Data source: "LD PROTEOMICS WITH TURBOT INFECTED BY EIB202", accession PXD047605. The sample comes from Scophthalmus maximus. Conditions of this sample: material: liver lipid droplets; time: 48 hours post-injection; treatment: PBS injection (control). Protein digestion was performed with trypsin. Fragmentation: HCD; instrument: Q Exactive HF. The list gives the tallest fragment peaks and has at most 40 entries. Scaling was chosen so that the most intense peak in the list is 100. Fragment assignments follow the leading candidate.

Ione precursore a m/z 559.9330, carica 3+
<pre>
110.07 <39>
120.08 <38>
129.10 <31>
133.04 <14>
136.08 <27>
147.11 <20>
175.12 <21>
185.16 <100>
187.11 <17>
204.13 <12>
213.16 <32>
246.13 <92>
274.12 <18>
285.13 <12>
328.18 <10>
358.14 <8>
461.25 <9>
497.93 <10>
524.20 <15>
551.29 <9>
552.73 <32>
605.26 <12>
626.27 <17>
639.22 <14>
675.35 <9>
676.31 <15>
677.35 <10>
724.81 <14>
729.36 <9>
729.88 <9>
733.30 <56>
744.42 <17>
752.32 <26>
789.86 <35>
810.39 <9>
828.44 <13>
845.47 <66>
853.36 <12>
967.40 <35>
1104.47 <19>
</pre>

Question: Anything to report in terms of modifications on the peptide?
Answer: Yes. Present: carbamidomethylation on C11 and carbamidomethylation on C12.

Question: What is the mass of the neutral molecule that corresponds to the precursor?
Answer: It comes to 1676.777 Da, via (m/z − 1.00728) × 3.

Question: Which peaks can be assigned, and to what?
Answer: [(147.11, "y1+"), (204.13, "y2+"), (524.20, "y4+"), (639.22, "y5+"), (752.32, "y6+"), (853.36, "y7+"), (967.40, "y8+"), (1104.47, "y9+"), (552.73, "y9++"), (626.27, "y10++"), (733.30, "y12++"), (789.86, "y13++"), (213.16, "b2+"), (328.18, "b3+"), (129.10, "y1-H2O+"), (187.11, "y2-NH3+"), (724.81, "y12-NH3++"), (185.16, "a2+"), (285.13, "FH internal"), (110.07, "Imm-H"), (120.08, "Imm-F"), (133.04, "Imm-C(cam)")]

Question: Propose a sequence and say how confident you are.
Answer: VLDVFHNTLDC[Carbamidomethyl]C[Carbamidomethyl]GK 0.90

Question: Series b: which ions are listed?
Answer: b2 and b3.

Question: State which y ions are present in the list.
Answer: y1, y2, y4, y5, y6, y7, y8, y9, y10, y12 and y13.

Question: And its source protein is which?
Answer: Tetraspanin (LOC118315271, A0A2U9BXA2), residues 149 to 162; number of other genes with the same peptide: 2.